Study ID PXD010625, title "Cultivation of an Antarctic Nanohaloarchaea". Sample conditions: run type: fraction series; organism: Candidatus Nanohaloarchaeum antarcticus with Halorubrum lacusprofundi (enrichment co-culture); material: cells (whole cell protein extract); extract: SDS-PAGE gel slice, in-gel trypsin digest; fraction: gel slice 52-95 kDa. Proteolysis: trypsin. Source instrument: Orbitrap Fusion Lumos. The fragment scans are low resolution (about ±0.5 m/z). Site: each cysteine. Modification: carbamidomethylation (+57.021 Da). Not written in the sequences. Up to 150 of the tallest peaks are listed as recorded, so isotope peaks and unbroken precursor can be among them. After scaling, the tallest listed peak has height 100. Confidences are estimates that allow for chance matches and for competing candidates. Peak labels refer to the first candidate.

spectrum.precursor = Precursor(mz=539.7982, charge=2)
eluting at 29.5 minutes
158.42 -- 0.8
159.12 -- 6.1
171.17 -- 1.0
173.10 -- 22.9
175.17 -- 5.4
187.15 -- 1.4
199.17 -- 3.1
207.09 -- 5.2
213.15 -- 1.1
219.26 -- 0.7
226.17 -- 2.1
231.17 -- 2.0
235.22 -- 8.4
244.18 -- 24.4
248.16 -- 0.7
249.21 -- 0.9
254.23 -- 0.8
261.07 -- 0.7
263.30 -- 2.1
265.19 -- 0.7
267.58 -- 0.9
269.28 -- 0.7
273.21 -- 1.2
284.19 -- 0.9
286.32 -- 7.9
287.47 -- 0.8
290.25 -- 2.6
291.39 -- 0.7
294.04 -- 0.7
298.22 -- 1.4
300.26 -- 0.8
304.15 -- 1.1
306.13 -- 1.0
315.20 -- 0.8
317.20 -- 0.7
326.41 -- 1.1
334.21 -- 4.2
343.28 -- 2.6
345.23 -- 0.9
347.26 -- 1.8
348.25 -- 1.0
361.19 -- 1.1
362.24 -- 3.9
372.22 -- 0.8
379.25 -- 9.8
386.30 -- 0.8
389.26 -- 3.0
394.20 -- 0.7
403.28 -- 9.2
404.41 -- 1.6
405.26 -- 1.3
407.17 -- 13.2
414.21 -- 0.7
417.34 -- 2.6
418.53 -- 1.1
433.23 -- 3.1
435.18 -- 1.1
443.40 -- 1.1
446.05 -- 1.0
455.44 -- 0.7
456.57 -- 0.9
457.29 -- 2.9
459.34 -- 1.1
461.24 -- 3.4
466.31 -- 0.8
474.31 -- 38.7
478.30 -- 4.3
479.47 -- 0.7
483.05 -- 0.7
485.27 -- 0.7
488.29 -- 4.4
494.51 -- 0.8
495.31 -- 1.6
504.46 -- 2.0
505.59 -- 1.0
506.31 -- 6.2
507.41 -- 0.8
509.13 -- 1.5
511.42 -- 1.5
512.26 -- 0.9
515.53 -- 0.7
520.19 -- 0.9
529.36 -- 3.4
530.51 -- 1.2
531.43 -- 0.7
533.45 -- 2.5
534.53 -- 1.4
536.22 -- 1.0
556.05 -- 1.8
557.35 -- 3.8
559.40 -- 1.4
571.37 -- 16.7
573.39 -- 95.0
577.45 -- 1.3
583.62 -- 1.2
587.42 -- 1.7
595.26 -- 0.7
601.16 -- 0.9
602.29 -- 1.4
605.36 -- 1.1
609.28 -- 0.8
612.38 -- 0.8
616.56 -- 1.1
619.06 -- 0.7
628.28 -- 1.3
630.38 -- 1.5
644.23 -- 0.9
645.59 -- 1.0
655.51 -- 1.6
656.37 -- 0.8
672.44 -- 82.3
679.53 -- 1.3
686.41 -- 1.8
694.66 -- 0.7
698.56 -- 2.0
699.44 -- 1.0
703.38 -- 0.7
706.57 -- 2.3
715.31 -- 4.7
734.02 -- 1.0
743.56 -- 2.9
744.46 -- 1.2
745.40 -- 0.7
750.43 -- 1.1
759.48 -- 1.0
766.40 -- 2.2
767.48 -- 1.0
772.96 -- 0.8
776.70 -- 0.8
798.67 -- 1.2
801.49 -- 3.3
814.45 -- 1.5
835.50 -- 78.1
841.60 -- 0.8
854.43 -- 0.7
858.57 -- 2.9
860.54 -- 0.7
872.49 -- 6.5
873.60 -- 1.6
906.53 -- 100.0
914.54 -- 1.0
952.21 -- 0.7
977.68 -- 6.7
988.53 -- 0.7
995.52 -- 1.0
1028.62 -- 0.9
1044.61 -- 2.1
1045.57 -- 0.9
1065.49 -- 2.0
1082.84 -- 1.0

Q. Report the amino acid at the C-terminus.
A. The residue is arginine (R).

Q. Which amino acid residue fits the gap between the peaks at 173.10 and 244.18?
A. The two peaks differ by 71.08; this matches alanine (A), residue mass 71.04.

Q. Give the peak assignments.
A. 173.10 b2; 175.17 y1; 226.17 b3-H2O; 244.18 b3; 290.25 y2; 379.25 a4; 389.26 b4-H2O; 403.28 y3; 404.41 y3 iso1; 407.17 b4; 457.29 y4-NH3; 474.31 y4; 478.30 a5; 488.29 b5-H2O; 506.31 b5; 507.41 b5 iso1; 573.39 y5; 672.44 y6; 835.50 y7; 906.53 y8; 977.68 y9

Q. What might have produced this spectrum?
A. TAAYVVAIDR - confident, 99%